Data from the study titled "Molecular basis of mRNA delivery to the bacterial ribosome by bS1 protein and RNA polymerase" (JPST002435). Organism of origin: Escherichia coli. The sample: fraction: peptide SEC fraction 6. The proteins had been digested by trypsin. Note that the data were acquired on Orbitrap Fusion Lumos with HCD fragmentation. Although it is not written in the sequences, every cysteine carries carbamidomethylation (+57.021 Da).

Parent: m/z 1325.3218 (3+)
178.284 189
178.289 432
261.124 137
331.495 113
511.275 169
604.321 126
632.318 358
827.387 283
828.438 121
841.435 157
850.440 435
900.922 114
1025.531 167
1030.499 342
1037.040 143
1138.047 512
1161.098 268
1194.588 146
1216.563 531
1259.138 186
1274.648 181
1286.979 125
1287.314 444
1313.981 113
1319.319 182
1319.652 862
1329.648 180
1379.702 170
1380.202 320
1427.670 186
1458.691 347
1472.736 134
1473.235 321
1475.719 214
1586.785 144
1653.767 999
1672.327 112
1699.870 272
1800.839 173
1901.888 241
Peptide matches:
- DRFNVPVSDADIEKLPYITFPEGSEEHTYLHAQR 90%
Molecular formula: C178H265N47O57; Precursor mass error: +3.9 ppm; Bonds covered: 15 of 33; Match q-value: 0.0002; Protein's organism: Escherichia coli; Observed mass: 3972.944 Da; Residues the ladder does not order: R2-V5, P6-V7, S8-D9, A10-D11, P16-I18, P21-E22, G23-E26, H27-L30, H31-R34
Peak assignments: y4 511.275; y8 1025.531; y12 1427.670; y14 1653.767; y14²⁺ 827.387; y15 1800.839; y15²⁺ 900.922; y16 1901.888; y19²⁺ 1138.047; y20²⁺ 1194.588; y23²⁺ 1379.702; y25²⁺ 1472.736; y33³⁺ 1286.979; b5 632.318; b7 828.438; b9 1030.499; b11 1216.563; b12 1329.648; b13 1458.691; b14 1586.785; b15 1699.870; b15²⁺ 850.440; b18²⁺ 1037.040; b20²⁺ 1161.098; b15-H2O²⁺ 841.435; a5 604.321; precursor-H2O³⁺ 1319.319; precursor-NH3³⁺ 1319.652; int(PY) 261.124; y33³⁺ iso1 1287.314; y23²⁺ iso1 1380.202; y25²⁺ iso1 1473.235